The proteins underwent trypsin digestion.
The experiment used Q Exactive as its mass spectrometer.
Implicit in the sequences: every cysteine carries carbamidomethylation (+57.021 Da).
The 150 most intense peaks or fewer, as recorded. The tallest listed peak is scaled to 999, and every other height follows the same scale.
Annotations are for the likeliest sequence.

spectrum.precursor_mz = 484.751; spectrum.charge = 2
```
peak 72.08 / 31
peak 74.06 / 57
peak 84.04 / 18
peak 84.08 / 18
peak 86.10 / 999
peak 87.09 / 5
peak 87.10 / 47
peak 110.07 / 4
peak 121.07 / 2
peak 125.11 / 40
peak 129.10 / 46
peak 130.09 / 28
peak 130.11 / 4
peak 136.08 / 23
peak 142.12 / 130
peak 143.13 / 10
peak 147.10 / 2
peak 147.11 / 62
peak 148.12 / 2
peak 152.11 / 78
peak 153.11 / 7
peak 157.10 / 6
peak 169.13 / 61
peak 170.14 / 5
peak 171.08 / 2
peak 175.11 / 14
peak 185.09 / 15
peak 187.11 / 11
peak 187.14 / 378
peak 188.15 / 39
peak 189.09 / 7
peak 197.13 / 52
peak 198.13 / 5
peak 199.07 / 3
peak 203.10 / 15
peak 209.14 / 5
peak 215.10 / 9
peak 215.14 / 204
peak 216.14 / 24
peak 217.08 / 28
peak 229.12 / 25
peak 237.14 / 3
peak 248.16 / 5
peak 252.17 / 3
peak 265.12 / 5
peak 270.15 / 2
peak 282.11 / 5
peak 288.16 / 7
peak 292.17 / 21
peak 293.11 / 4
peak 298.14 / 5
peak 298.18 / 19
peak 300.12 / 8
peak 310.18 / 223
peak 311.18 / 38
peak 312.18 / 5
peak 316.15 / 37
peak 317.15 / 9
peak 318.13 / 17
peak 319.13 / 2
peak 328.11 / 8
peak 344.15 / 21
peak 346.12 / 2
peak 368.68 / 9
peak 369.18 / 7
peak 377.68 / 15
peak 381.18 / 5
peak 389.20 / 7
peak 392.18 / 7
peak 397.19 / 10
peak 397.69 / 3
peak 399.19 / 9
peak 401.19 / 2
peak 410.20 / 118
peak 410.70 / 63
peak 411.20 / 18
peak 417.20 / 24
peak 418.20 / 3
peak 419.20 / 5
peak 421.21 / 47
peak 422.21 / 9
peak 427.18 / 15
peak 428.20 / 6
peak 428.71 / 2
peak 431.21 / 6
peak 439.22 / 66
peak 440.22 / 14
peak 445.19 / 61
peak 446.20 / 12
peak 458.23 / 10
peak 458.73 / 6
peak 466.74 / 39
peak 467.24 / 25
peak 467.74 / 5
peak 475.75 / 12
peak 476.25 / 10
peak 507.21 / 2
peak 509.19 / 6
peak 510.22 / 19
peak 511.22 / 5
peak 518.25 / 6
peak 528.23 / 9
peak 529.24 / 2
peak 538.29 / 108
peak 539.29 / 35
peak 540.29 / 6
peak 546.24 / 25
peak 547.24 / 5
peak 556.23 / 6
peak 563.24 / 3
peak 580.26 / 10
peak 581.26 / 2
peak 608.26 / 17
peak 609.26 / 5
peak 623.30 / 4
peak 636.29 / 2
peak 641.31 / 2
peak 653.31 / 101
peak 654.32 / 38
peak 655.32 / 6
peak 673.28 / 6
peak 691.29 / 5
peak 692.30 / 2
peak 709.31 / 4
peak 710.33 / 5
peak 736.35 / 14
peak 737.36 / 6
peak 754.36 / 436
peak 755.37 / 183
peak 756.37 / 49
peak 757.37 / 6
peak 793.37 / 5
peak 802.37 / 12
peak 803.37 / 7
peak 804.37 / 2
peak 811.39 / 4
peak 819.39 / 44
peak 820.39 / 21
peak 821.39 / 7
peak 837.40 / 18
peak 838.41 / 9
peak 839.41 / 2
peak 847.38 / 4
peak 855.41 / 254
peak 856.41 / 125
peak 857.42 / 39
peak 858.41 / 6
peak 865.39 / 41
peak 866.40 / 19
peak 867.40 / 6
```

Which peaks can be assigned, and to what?
72.08  V immonium
74.06  T immonium
84.04  E-H2O immonium
84.08  K-NH3 immonium
86.10  L/I immonium
87.10  L/I immonium 13C
129.10  y1-H2O
130.09  y1-NH3
130.11  y1-H2O 13C
136.08  Y immonium
147.11  y1
148.12  y1 13C
175.11  int(TT-CO)
185.09  int(TT-H2O)
187.14  a2
188.15  a2 13C
189.09  int(TD-CO)
197.13  b2-H2O
198.13  b2-H2O 13C
199.07  int(TD-H2O)
203.10  int(TT)
215.10  int(DV)
215.14  b2
216.14  b2 13C
217.08  int(TD)
229.12  int(VE)
265.12  int(EY-CO)
292.17  y2-H2O
293.11  int(EY)
298.14  int(TDV-H2O)
298.18  b3-H2O
300.12  int(TTD-H2O)
310.18  y2
311.18  y2 13C
312.18  y2 13C2
316.15  int(TDV)
317.15  int(TDV) 13C
318.13  int(TTD)
319.13  int(TTD) 13C
344.15  int(DVE)
368.68  y6-H2O++
369.18  y6-H2O++ 13C
377.68  y6++
392.18  int(VEY)
417.20  int(TTDV)
418.20  int(TTDV) 13C
419.20  y7-H2O++
421.21  y3-H2O
422.21  y3-H2O 13C
428.20  y7++
431.21  b4
439.22  y3
440.22  y3 13C
445.19  int(TDVE)
446.20  int(TDVE) 13C
475.75  precursor-H2O++
476.25  precursor-H2O++ 13C
507.21  int(DVEY)
538.29  y4
539.29  y4 13C
540.29  y4 13C2
636.29  y5-NH3
641.31  b6-H2O
653.31  y5
654.32  y5 13C
655.32  y5 13C2
736.35  y6-H2O
737.36  y6-H2O 13C
754.36  y6
755.37  y6 13C
756.37  y6 13C2
757.37  y6 13C3
837.40  y7-H2O
838.41  y7-H2O 13C
839.41  y7-H2O 13C2
855.41  y7
856.41  y7 13C
857.42  y7 13C2

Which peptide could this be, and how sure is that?
LTTDVEYK, probability 99%

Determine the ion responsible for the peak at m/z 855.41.
The identity of the m/z 855.41 peak is y7: the last 7 residues (TTDVEYK), charge 1+.

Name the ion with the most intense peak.
The ion at m/z 86.10 is L/I immonium, corresponding to the immonium ion of leucine or isoleucine.

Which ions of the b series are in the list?
b2 and b4.

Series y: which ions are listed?
y1, y2, y3, y4, y5, y6 and y7.